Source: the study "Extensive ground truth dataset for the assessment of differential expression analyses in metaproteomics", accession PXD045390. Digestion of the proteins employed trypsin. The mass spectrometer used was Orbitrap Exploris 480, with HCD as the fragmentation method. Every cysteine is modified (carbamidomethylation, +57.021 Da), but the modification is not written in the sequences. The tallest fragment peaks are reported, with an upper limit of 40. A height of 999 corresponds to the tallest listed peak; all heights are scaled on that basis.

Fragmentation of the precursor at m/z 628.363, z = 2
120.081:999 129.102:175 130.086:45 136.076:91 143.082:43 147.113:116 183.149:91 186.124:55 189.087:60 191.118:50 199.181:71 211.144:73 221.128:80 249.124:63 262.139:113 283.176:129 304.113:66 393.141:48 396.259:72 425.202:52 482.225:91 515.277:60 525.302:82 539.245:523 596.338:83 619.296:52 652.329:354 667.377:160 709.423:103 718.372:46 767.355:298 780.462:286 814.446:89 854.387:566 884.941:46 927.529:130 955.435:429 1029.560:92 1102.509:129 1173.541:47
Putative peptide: LLPTLVQQMGR
Match probability: 90%
Not ruled out: none in contention
Modifications: none
Calculated monoisotopic mass: 1254.7118 Da
Neutral mass: 1254.711 Da
Order taken from the database: P3-L5, Q7-R11
Peak assignments:
- a2, 199.18
- y9 2+, 515.28
- y5, 619.30
- y6, 718.37
- y9, 1029.56
Likely interfering peptide: LPGKLEAAFTSDLGGYDK/3 at m/z 627.99, with y1 147.11, b2 211.14, y2 262.14, b4 396.26, y3 425.20, y4 482.23, y5 539.25, y6 652.33, b7 709.42, y7 767.36, b8 780.46, y8 854.39, b9 927.53, y9 955.44, y10 1102.51, y11 1173.54